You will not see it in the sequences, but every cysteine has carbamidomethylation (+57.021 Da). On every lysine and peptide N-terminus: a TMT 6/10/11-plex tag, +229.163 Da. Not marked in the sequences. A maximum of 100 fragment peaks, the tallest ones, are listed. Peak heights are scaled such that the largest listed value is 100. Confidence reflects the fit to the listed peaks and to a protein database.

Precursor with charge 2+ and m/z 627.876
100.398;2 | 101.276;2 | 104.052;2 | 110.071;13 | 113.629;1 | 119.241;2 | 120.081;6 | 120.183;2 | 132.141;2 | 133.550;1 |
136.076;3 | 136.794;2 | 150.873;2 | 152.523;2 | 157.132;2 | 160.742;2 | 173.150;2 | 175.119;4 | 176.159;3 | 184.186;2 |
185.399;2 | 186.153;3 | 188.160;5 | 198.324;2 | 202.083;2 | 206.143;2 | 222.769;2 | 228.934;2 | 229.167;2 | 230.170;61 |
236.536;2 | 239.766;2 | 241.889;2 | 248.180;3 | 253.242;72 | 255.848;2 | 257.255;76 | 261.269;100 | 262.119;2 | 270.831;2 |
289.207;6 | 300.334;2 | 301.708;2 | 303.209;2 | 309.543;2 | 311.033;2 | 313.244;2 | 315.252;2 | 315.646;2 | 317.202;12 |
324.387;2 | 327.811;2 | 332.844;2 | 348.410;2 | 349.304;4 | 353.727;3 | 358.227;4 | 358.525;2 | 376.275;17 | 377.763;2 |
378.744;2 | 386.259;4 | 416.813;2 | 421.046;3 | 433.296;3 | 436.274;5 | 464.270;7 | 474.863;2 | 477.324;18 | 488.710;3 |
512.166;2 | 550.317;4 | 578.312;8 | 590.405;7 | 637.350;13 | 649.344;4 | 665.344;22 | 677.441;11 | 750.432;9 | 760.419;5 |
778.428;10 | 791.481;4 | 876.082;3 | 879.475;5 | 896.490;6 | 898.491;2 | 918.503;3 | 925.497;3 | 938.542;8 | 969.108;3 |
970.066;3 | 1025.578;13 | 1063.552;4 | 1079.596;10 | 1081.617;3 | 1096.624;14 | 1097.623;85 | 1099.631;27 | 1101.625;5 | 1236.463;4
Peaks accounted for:
ion	m/z
y1 +K	376.275
y2 +T	477.324
y3 +I	590.405
y4 +S	677.441
y5 +N	791.481
y6 +F	938.542
b1 +S	317.202
b2 +F	464.270
b3 +N	578.312
b4 +S	665.344
b5 +I	778.428
b6 +T	879.475
b5-H2O	760.419
a1	289.207
a2	436.274
a3	550.317
a4	637.350
a5	750.432
immonium F	120.081
whole tag	230.170
Shortlist:
#1 SFNSITK: 0.99
Formula: C51[13C]8H97N11[15N]2O16 | Calculated monoisotopic mass: 1253.7385 Da | Bonds covered: 6 of 6 | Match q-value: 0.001 | Neutral mass: 1253.737 Da

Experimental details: The sample originates from Mytilus galloprovincialis. Sample details: run type: fraction series; material: gills; mixed conditions: control, solvent control (acetone) and TDCPP 10 µg/L at 7 and 28 days; extract: high pH reversed-phase peptide fraction; fraction: fraction 7. Digestion protease: trypsin. For these measurements the instrument was LTQ Orbitrap Elite.